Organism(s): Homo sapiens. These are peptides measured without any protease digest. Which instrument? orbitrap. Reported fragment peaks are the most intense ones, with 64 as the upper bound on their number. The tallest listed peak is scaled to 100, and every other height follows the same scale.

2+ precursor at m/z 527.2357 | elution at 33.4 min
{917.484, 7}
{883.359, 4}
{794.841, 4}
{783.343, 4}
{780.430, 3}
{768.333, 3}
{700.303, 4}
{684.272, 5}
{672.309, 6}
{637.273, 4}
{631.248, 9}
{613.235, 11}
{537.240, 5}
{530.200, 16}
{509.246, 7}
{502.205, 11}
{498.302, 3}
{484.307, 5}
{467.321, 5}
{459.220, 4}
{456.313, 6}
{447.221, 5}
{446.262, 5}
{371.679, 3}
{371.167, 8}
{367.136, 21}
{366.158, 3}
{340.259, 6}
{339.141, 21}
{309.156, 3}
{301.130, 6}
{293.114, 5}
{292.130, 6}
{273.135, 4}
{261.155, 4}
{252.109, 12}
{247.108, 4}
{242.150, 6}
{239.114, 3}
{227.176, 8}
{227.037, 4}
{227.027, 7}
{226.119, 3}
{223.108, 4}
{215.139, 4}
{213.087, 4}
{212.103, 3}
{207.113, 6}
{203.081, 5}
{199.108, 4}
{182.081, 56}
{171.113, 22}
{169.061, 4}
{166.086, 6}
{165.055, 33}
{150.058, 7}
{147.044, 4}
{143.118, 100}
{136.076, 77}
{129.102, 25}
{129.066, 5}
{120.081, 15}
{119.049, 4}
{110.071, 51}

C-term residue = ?
Y, tyrosine.

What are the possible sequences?
GLDGGHYTAY
Confidence: very high, 99%
Other contenders: none

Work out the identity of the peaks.
110.07 H immonium
136.08 Y immonium
143.12 a2
171.11 b2
182.08 y1
252.11 GGH internal
273.14 HY-CO internal
301.13 HY internal
367.14 DGGH internal
509.25 a6
537.24 b6
672.31 a7
700.30 b7
768.33 y7
783.34 b8-H2O
883.36 y8

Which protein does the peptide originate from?
Ubiquitin carboxyl-terminal hydrolase 8 (USP8, P40818), residues 1062 to 1071.

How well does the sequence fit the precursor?
The calculated m/z equals 527.2354; accordingly, the error equals +0.5 ppm.